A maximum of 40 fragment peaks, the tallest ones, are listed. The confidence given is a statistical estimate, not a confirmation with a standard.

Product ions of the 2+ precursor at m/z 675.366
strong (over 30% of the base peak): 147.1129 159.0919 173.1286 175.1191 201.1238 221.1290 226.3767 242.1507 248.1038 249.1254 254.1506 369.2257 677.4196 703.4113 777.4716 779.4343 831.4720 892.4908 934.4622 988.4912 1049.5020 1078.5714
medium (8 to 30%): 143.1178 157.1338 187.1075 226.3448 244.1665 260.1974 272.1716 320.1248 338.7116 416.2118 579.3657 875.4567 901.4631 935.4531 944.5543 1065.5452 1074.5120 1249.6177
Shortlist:
1) ASIWDTPPLPPR, 99%
PTMs: none
Molecular formula: C63H96N16O17
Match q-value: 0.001
Protein: Phosphatidylinositol 4-phosphate 3-kinase C2 domain-containing subunit beta (PIK3C2B, O00750)
Location: 163-174
Organism: Homo sapiens
Observed mass: 1348.717 Da
Matched peaks: 159.09 (imm. W), 175.12 (y1), 244.17 (a3), 254.15 (b3-H2O), 272.17 (y2), 338.71 (y6^2), 369.23 (y3), 579.37 (y5), 777.47 (y7), 875.46 (y8-NH3), 892.49 (y8), 1078.57 (b10)

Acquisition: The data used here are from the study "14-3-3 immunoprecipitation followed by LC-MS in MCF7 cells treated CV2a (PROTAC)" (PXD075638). Biological source: Homo sapiens. The study tests whether a molecular glue-based PROTAC (CV2a), linking a 14-3-3/ERα stabilizer to a VHL ligand, stabilizes the 14-3-3/ERα complex in cells. MCF7 cells were treated with vehicle (DMSO) or 10 µM CV2a for 6 or 24 h, and endogenous 14-3-3 was immunoprecipitated and its interactors were profiled by label-free LC-MS/MS. Conditions of this sample: strain: MCF7; material: cells; extract: pan-14-3-3 immunoprecipitation. The proteins underwent trypsin digestion. Recorded with HCD fragmentation (instrument: Orbitrap Exploris 480).